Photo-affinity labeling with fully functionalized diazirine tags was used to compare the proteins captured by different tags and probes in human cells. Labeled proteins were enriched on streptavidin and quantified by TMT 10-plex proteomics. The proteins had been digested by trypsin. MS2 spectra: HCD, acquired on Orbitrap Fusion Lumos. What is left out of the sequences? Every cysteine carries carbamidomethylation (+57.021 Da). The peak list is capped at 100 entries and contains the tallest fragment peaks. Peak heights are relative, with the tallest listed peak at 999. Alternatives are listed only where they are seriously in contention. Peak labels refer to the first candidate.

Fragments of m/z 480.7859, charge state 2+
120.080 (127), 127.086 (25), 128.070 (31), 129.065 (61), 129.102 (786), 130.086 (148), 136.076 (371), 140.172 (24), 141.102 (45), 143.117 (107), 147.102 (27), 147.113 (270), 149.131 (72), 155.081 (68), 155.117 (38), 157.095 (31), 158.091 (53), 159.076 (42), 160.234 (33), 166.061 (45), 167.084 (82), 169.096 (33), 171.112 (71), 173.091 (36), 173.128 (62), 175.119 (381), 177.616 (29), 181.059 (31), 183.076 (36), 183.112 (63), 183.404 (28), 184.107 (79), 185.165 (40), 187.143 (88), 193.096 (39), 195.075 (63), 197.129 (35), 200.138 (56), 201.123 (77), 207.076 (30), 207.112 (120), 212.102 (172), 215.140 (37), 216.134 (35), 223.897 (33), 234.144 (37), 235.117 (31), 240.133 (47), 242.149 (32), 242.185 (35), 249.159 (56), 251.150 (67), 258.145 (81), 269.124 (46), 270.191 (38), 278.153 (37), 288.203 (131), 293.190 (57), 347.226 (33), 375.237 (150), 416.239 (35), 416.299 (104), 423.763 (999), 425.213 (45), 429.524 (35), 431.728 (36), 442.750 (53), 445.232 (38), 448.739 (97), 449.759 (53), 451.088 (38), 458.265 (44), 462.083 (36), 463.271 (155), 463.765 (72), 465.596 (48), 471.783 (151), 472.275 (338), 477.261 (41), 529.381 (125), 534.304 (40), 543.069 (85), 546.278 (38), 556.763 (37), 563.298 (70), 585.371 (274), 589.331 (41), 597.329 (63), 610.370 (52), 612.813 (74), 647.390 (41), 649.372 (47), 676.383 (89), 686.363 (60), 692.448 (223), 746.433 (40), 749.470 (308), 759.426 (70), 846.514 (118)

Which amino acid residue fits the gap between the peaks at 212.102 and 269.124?
The gap is 57.022, which matches glycine (G), residue mass 57.021.

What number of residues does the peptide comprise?
It has 8 residues.

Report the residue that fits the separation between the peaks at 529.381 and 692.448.
Between the peaks lies a gap of 163.067, matching tyrosine (Y), for which the residue mass is 163.063.

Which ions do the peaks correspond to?
175.119 is y1 +R, 288.203 is y2 +L, 416.299 is y3 +K, 529.381 is y4 +I, 692.448 is y5 +Y, 749.470 is y6 +G, 375.237 is y6^2+, 846.514 is y7 +P, 423.763 is y7^2+, 212.102 is b2 +NP, 269.124 is b3 +G, 158.091 is y1-NH3, 270.191 is y2-H2O, 195.075 is b2-NH3, 184.107 is a2, 471.783 is precursor-H2O^2+, 472.275 is precursor-NH3^2+, 127.086 is internal-PG-CO, 155.081 is internal-PG, 242.185 is internal-IK, 136.076 is imm. Y

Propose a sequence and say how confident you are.
NPGYIKLR
Estimated confidence: 99%